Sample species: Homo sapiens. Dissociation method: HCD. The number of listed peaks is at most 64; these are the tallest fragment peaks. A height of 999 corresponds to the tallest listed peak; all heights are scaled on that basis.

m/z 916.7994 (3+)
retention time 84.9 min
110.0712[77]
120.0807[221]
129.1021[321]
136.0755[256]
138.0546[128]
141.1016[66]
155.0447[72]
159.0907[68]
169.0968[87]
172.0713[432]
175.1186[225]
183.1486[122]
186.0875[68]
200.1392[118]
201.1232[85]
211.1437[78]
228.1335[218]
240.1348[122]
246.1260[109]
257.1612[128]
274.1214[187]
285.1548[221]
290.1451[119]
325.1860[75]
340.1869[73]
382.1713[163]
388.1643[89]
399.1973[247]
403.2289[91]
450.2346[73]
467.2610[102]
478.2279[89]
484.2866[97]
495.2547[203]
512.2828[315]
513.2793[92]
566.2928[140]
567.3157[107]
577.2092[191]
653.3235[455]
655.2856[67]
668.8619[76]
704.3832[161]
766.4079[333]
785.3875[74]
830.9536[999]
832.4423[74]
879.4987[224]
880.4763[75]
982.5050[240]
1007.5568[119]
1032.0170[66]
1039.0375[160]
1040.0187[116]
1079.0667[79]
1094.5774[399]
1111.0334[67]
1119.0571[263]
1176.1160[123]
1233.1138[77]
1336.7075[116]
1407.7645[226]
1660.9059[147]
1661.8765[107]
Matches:
1. GNINIC(cam)LMGDPGVAKSQ(deam)LLSYIDRL | strong
Modified residues: carbamidomethylation on C6 and deamidation on Q17
Theoretical neutral mass: 2747.3986 Da
Bonds covered: 13 of 24
Protein match: DNA replication licensing factor MCM7 (MCM7, P33993)
Location: 373-397
Organism: Homo sapiens
Peak identities: 136.0755 (imm(Y)) | 155.0447 (b2-NH3) | 172.0713 (b2) | 200.1392 (int AK) | 201.1232 (int LS) | 228.1335 (int NI) | 246.1260 (int IC(cam)-CO) | 257.1612 (a3) | 274.1214 (int IC(cam)) | 285.1548 (b3) | 325.1860 (int PGVA) | 340.1869 (y5^2) | 382.1713 (b4-NH3) | 388.1643 (int NIC(cam)) | 399.1973 (b4) | 403.2289 (y3) | 484.2866 (a5) | 495.2547 (b5-NH3) | 512.2828 (b5) | 655.2856 (b6-NH3) | 668.8619 (y11^2) | 704.3832 (y12^2) | 766.4079 (y6) | 785.3875 (b7) | 830.9536 (y15^2) | 879.4987 (y7) | 982.5050 (y18^2) | 1039.0375 (y19^2) | 1119.0571 (y20^2) | 1407.7645 (y12) | 1660.9059 (y15)